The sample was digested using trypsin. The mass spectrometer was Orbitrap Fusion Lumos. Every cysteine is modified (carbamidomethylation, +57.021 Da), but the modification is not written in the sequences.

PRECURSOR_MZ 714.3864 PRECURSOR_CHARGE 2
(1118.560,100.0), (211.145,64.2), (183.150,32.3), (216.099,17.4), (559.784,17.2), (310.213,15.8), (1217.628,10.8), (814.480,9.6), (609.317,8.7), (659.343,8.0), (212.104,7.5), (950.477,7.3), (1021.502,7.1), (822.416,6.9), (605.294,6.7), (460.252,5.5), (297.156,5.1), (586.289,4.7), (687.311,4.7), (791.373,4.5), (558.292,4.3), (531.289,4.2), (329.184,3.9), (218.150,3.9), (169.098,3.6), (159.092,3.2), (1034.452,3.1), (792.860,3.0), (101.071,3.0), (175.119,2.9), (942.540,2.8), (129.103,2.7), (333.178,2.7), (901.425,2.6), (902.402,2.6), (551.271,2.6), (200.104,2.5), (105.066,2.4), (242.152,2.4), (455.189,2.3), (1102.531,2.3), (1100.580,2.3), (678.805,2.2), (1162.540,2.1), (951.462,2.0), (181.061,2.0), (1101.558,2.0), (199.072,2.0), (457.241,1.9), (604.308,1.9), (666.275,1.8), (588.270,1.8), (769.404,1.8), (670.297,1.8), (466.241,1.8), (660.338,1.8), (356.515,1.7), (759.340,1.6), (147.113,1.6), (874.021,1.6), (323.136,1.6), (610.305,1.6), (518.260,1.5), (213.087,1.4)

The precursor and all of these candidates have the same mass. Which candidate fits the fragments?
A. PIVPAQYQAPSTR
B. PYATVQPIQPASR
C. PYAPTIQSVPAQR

PIVPAQYQAPSTR, listed as A.

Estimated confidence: 99%
Peak assignments:
101.071	Q immonium
169.098	internal-PA
175.119	y1
183.150	a2
200.104	internal-AQ
211.145	b2
297.156	internal-PAQ
310.213	b3
460.252	y4
531.289	y5
551.271	y10-NH3(2+)
559.784	y10(2+)
609.317	y11(2+)
659.343	y6
822.416	y7
950.477	y8
1021.502	y9
1118.560	y10
1217.628	y11